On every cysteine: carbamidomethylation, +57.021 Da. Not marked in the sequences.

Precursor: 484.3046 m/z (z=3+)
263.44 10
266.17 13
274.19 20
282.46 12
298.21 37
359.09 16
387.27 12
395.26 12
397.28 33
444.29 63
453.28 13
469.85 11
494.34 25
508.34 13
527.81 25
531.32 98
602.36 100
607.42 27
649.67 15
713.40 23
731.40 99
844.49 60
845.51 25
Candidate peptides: {"LLAVPILEASGLVR": "99%"}
Modifications: none
Molecular formula: C67H119N17O18
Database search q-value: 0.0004
Peptide ends: one end was not made by the enzyme
Residues whose order the peaks leave open: L1-A3, V13-R14
Annotation: [(274.19, "y2"), (387.27, "y3"), (444.29, "y4"), (531.32, "y5"), (266.17, "y5²⁺"), (602.36, "y6"), (731.40, "y7"), (844.49, "y8"), (527.81, "y10²⁺"), (298.21, "b3"), (397.28, "b4"), (494.34, "b5"), (607.42, "b6"), (713.40, "y7-H2O")]

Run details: Sample from Myxococcus xanthus. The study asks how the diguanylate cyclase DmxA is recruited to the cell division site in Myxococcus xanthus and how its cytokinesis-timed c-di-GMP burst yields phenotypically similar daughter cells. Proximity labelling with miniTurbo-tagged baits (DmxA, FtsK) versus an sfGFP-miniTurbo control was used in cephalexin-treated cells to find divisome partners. Experimental condition: material: cells; treatment: biotin 100 µM and cephalexin 35 µg/ml; time: 4 h; medium: 1% CTT liquid medium; extract: streptavidin enrichment of biotinylated proteins, on-bead tryptic digest. For digestion, trypsin was used. Spectra were recorded on Orbitrap Exploris 480 using HCD fragmentation.